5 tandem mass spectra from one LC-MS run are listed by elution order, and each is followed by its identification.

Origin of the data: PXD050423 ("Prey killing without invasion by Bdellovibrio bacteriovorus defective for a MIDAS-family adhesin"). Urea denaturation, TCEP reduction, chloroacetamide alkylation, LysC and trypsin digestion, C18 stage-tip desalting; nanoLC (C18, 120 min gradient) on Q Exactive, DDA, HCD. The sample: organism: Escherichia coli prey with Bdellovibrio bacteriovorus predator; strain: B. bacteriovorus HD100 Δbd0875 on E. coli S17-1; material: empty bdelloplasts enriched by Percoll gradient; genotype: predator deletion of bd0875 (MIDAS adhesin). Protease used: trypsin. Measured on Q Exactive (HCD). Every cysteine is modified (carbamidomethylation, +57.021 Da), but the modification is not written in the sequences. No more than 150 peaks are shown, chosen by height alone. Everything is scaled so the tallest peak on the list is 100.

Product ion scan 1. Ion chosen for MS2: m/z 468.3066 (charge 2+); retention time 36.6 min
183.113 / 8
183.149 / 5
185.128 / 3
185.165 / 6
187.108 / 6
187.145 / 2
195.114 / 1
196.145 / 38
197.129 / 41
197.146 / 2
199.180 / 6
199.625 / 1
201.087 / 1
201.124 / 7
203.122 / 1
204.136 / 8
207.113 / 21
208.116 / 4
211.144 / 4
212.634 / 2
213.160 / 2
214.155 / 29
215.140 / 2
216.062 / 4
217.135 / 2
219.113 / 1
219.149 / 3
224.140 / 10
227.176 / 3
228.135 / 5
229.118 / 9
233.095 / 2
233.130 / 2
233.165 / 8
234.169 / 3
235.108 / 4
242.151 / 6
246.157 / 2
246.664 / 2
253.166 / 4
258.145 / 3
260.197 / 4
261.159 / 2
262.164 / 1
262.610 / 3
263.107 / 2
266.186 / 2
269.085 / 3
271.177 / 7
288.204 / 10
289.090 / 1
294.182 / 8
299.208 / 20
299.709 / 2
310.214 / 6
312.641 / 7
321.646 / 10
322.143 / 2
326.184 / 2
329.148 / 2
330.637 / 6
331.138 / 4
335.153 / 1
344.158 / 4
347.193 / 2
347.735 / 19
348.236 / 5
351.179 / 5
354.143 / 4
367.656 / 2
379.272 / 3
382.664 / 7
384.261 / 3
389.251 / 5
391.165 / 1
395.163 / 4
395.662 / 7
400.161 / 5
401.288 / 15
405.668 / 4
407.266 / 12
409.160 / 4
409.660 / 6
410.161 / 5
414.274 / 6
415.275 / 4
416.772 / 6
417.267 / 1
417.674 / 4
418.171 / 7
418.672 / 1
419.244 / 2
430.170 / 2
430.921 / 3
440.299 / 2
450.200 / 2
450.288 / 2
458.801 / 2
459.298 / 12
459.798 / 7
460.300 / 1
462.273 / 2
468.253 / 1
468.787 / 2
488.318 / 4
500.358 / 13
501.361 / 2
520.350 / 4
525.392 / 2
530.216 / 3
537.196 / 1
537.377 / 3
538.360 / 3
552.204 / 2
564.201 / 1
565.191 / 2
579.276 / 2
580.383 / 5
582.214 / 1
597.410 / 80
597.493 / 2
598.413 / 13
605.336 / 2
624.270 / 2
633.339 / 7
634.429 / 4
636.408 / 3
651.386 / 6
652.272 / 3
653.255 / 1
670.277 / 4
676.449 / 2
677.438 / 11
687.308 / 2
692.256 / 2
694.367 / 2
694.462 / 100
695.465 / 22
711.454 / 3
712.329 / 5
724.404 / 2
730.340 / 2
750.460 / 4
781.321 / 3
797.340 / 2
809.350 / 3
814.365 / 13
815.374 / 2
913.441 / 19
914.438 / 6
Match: QLPPVILR
Reliability: 0.99
Precursor neutral mass: 934.599 Da
Explained peaks: 694.462 y6; 597.410 y5; 197.129 internal PV; 214.155 a2; 695.465 y6 isotope; 299.208 y5^2+; 347.735 y6^2+; 401.288 y3; 598.413 y5 isotope; 500.358 y4; 459.298 p-18^2+; 407.266 internal LPPV; 677.438 y6-17; 224.140 b2-18; 288.204 y2; 294.182 internal PPV; 459.798 p-18^2+ isotope; 271.177 y2-17; 199.180 internal IL-28; 185.165 internal VI-28; 310.214 internal PVI; 242.151 b2; 183.149 internal LP-28; 348.236 y6^2+ isotope; 580.383 y5-17; 520.350 internal PPVIL; 211.144 internal LP; 384.261 y3-17; 227.176 internal IL; 299.709 y5^2+ isotope; 501.361 y4 isotope; 213.160 internal VI; 460.300 p-18^2+ 2nd isotope; 195.114 internal PP

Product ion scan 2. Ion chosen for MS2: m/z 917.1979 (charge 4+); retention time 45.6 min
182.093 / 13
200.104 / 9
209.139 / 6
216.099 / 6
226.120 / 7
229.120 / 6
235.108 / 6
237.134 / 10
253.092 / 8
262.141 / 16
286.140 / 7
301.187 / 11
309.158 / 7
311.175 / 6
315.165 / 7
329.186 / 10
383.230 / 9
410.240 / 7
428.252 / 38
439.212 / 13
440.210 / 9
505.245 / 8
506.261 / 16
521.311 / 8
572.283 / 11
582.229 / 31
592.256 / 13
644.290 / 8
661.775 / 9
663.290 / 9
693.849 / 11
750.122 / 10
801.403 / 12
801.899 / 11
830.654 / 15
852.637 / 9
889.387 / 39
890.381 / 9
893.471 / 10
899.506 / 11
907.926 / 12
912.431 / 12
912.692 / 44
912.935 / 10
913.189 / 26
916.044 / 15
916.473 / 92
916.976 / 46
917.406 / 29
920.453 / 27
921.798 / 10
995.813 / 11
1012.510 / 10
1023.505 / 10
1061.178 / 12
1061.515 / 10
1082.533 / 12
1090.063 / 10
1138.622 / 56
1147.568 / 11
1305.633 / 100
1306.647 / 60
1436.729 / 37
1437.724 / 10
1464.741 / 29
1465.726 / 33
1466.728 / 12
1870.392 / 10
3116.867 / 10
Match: QAFHDASFMLRPAHQQQVADILRDPEASENDK picked at isotope +1
Reliability: 0.90
Precursor neutral mass: 3664.762 Da (M+1 peak)
Explained peaks: 912.692 p-17^4+; 889.387 y8; 582.229 b5-17; 913.189 p-17^4+ 2nd isotope; 262.141 y2; 182.093 b2-18; 592.256 y5; 1061.178 y28^3+; 912.431 p-18^4+; 1082.533 b19^2+; 693.849 y12^2+; 912.935 p-17^4+ isotope; 1061.515 y28^3+ isotope; 200.104 b2; 663.290 y6; 644.290 b11-17^2+; 286.140 internal VAD

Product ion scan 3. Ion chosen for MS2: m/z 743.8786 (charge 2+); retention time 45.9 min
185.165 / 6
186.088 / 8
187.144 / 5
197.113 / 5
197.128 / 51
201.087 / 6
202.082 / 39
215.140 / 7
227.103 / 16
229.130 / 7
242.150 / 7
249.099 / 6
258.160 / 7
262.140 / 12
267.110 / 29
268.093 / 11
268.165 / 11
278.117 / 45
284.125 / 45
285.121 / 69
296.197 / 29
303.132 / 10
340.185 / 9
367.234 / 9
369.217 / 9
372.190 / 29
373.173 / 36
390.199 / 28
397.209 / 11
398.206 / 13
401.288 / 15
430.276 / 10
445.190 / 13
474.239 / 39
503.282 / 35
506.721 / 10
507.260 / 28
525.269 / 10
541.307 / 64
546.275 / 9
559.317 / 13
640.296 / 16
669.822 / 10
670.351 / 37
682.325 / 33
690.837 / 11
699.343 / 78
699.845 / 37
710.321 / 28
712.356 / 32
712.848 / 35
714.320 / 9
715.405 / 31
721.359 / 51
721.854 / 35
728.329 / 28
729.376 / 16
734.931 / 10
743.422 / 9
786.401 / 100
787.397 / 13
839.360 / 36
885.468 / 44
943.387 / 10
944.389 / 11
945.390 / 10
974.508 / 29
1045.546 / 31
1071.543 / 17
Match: NSTLWVGPEIQDK
Reliability: 0.99
Precursor neutral mass: 1485.743 Da
Explained peaks: 786.401 y7; 285.121 b3-18; 284.125 internal GPE; 885.468 y8; 202.082 b2; 373.173 y3-17; 503.282 y4; 712.356 y6-17; 372.190 y3-18; 390.199 y3; 1071.543 y9; 729.376 y6; 398.206 b4-18; 262.140 y2; 397.209 internal GPEI; 303.132 b3; 340.185 internal PEI

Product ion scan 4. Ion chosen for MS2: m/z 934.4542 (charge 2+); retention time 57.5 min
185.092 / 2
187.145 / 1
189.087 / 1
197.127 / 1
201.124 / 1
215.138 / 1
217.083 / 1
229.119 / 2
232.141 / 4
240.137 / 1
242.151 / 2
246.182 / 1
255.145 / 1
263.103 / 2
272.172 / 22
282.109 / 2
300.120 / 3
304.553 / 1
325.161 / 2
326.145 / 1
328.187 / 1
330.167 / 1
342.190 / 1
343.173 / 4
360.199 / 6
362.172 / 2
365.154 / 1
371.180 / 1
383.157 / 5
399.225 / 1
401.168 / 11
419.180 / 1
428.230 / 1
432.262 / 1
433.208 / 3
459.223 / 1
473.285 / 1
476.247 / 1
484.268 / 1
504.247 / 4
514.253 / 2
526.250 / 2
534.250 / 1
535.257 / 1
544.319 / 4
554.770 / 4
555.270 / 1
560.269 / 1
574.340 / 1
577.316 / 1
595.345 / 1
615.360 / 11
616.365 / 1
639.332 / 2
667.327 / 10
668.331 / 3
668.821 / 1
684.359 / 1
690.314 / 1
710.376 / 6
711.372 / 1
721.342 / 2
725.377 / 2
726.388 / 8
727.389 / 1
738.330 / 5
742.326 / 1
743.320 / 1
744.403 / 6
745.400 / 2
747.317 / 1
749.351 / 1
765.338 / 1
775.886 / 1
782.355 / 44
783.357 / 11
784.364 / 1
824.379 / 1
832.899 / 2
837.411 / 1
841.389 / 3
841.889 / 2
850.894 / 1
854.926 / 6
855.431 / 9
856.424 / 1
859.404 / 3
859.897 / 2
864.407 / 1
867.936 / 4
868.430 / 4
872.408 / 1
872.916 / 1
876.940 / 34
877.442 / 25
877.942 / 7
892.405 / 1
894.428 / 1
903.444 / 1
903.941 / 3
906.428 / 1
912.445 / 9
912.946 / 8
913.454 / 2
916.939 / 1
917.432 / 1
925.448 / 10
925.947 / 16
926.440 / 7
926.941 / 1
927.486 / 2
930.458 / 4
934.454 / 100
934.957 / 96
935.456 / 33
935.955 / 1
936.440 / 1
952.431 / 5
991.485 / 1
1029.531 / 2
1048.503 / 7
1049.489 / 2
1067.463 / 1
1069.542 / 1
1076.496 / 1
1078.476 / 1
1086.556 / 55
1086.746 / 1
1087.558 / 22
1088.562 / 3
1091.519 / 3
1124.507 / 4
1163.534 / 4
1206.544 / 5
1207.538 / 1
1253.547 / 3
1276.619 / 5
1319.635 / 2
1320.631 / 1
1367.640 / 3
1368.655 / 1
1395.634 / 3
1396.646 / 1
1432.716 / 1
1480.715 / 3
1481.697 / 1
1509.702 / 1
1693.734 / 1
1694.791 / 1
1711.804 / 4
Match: DTTTIIDGVGEEAAIQGR with a sodium ion in place of a proton (+21.982 Da) (unlocalised)
Reliability: 0.90
Precursor neutral mass: 1866.894 Da
Explained peaks: 934.454 p^2+; 934.957 p^2+ isotope; 1086.556 y11; 782.355 b7; 876.940 y17^2+; 935.456 p^2+ 2nd isotope; 877.442 y17^2+ isotope; 1087.558 y11 isotope; 925.947 p-17^2+; 783.357 b7 isotope; 401.168 b4-18; 615.360 y6; 925.448 p-18^2+; 855.431 y8-18; 912.445 y9-18; 726.388 y7-18; 877.942 y17^2+ 2nd isotope; 360.199 y3; 744.403 y7; 1206.544 y12-17; 232.141 y2; 930.458 y9; 868.430 y17-18^2+ isotope; 867.936 y17-18^2+; 343.173 y3-17; 544.319 y5; 1124.507 b11; 1088.562 y11 2nd isotope; 1253.547 b12; 1367.640 a14; 300.120 b3-18; 1395.634 b14; 725.377 y14^2+; 514.253 b5-18; 1319.635 y13-17; 913.454 y9-18 isotope; 1029.531 y10; 745.400 y7 isotope; 242.151 internal IQ; 1069.542 y11-17; 1432.716 y14-17; 1207.538 y12-17 isotope; 419.180 b4; 775.886 y15^2+; 1368.655 a14 isotope; 856.424 y8-17; 616.365 y6 isotope; 1320.631 y13-17 isotope; 727.389 y7-18 isotope; 784.364 b7 2nd isotope; 935.955 p^2+ 3rd isotope; 668.821 y13^2+; 473.285 y4; 217.083 b2; 1396.646 b14 isotope; 189.087 a2; 342.190 y3-18; 197.127 internal TI-18; 187.145 internal TI-28; 215.138 internal TI

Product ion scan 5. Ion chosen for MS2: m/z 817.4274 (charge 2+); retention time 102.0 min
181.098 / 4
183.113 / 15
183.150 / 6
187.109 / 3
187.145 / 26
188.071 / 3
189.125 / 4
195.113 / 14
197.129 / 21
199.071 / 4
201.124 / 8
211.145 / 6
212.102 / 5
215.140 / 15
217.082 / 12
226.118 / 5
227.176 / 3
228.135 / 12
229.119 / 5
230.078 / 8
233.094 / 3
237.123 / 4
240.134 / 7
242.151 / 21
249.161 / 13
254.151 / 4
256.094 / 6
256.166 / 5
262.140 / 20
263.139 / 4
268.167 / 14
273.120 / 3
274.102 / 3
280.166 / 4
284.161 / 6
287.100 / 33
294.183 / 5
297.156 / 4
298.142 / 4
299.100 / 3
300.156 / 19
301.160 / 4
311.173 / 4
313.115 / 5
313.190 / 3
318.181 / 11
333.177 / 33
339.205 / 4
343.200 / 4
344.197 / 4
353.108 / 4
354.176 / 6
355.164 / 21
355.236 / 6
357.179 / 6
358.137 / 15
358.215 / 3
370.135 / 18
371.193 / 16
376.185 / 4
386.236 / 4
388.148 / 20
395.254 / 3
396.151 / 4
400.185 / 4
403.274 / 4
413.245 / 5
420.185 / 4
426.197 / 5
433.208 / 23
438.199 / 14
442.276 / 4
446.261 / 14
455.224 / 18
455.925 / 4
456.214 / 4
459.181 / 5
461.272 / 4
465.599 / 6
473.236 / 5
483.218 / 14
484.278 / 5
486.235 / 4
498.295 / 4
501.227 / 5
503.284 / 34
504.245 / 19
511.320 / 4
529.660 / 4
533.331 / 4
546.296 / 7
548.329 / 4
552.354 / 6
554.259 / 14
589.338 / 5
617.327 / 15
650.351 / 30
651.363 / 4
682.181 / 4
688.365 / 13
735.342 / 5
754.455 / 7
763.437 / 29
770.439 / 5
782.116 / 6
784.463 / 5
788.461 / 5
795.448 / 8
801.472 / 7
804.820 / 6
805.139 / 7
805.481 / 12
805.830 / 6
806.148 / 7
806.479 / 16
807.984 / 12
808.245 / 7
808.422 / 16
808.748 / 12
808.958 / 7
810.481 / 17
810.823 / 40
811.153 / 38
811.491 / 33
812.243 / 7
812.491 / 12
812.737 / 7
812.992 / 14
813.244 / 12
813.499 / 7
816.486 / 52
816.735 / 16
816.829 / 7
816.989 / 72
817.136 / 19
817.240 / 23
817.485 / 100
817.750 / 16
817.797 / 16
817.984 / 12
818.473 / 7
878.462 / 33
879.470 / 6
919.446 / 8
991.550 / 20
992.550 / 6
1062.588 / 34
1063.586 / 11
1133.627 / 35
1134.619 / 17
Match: GGGDTLAAIDLFGIADK
Reliability: 0.99
Precursor neutral mass: 1632.840 Da
Explained peaks: 1133.627 y11; 503.284 y5; 1062.588 y10; 287.100 b4; 333.177 y3; 878.462 y8; 650.351 y6; 763.437 y7; 433.208 internal DLFG; 242.151 internal GIA; 991.550 y9; 262.140 y2; 388.148 b5; 300.156 internal AID; 370.135 b5-18; 371.193 internal AAID; 808.422 p-18^2+; 446.261 y4; 483.218 b6-18; 554.259 b7-18; 1063.586 y10 isotope; 318.181 internal LFG; 230.078 internal GGD; 992.550 y9 isotope; 357.179 internal GIAD; 879.470 y8 isotope; 256.094 internal GDT-18; 473.236 a6; 256.166 internal LAA; 501.227 b6; 376.185 internal DLF; 301.160 internal AID isotope; 274.102 internal GDT